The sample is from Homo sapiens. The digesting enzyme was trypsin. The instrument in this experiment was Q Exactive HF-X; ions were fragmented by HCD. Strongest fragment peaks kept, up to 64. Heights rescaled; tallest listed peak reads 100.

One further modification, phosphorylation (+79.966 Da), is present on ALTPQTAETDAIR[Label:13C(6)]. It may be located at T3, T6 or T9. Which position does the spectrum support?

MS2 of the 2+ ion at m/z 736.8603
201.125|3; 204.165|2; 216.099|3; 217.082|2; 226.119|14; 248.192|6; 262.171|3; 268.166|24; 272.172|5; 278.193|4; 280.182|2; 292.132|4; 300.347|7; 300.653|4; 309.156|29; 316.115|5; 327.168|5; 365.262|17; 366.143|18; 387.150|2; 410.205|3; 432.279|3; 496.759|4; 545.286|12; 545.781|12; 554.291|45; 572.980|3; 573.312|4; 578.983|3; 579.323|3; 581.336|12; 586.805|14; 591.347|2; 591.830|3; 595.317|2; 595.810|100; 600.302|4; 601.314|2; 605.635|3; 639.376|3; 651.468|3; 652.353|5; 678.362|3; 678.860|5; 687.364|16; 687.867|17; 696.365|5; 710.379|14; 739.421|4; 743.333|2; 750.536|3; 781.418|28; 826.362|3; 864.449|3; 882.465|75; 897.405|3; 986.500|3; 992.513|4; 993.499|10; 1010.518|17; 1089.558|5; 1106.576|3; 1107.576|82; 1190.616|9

The peptide is ALT[Phospho]PQTAETDAIR[Label:13C(6)]; the site is T3. On the basis of y10 2+ at 554.291, y8 at 882.465 and y10 at 1107.576, the site that fits is T3, not T6. Modification at T3 explains y10 2+ at 554.291, y8 at 882.465 and y10 at 1107.576; modification at T9 does not.

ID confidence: 0.99
Matched peaks:
217.08  int(TD)
226.12  int(PQ)
268.17  b3-H3PO4
309.16  int(PQT-H2O)
327.17  int(PQT)
365.26  y3
366.14  b3
496.76  y9-H2O 2+
545.29  y10-H2O 2+
545.78  y10-NH3 2+
554.29  y10 2+
581.34  y5
595.81  y11-H3PO4 2+
652.35  y12-H3PO4 2+
687.87  p-H3PO4 2+
710.38  y6
781.42  y7
864.45  y8-H2O
882.47  y8
992.51  y9-H2O
993.50  y9-NH3
1010.52  y9
1089.56  y10-H2O
1107.58  y10
1190.62  y11-H3PO4